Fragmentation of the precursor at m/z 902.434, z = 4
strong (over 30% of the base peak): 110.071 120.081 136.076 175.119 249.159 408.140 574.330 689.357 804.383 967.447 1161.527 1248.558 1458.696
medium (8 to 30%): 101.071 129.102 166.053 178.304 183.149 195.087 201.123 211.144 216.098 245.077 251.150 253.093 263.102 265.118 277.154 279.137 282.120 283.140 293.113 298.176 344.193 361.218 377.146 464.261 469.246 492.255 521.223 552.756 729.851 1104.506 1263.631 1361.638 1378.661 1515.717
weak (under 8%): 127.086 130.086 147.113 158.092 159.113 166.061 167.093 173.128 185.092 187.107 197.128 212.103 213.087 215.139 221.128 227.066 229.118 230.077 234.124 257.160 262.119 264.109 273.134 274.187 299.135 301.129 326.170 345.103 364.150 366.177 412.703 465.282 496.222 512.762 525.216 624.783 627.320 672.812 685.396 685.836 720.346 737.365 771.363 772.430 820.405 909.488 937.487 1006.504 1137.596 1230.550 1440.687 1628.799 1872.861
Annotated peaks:
- y1, 175.119
- y2, 274.187
- y3, 361.218
- y6, 574.330
- y7, 689.357
- y8, 804.383
- y9, 967.447
- y10, 1104.506
- y10++, 552.756
- y11, 1161.527
- y12, 1248.558
- y12++, 624.783
- y13, 1361.638
- y14, 1458.696
- y14++, 729.851
- b2, 277.154
- b4, 521.223
- b6, 771.363
- b11++, 685.836
- y1-NH3, 158.092
- y2-NH3, 257.160
- y3-NH3, 344.193
- y12-H2O, 1230.550
- y13-NH3++, 672.812
- b12-H2O++, 720.346
- b14-H2O++, 820.405
- a2, 249.159
- internal-VS-CO, 159.113
- internal-GH-CO, 167.093
- internal-SL-CO, 173.128
- internal-PL-CO, 183.149
- internal-DP-CO, 185.092
- internal-VS, 187.107
- internal-GH, 195.087
- internal-SL, 201.123
- internal-PL, 211.144
- internal-DP, 213.087
- internal-QS, 216.098
- internal-ED-H2O, 227.066
- internal-DI, 229.118
- internal-DGG, 230.077
- internal-ED, 245.077
- internal-IH, 251.150
- internal-HD, 253.093
- internal-FD, 263.102
- internal-SGH-H2O, 264.109
- internal-YE-CO, 265.118
- internal-HY-CO, 273.134
- internal-SGH, 282.120
- internal-YE, 293.113
- internal-PLS, 298.176
- internal-HY, 301.129
- internal-DPL, 326.170
- internal-DDGG, 345.103
- internal-TFD, 364.150
- internal-DIH, 366.177
- internal-YED, 408.140
- internal-PLSGH, 492.255
- internal-HDSR, 496.222
- immonium Q, 101.071
- immonium H, 110.071
- immonium F, 120.081
- immonium Y, 136.076
Rank 1: IYEDIHDSRLQSLSQTFDPLSGHYDDGGVSVR
Confidence in the match: almost certain, 99%
Not ruled out: none found
PTMs: none; Monoisotopic mass: 3605.7023 Da; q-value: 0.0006; Organism: Scylla paramamosain; Neutral mass: 3605.707 Da; Order not fixed by the main ion series: I1-Y2, E3-D4, I5-H6, D7-Q11, S12-D18, G27-V29

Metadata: Sample species: Scylla paramamosain. Digestion enzyme: trypsin. Instrument: Orbitrap Fusion Lumos (fragmentation by HCD).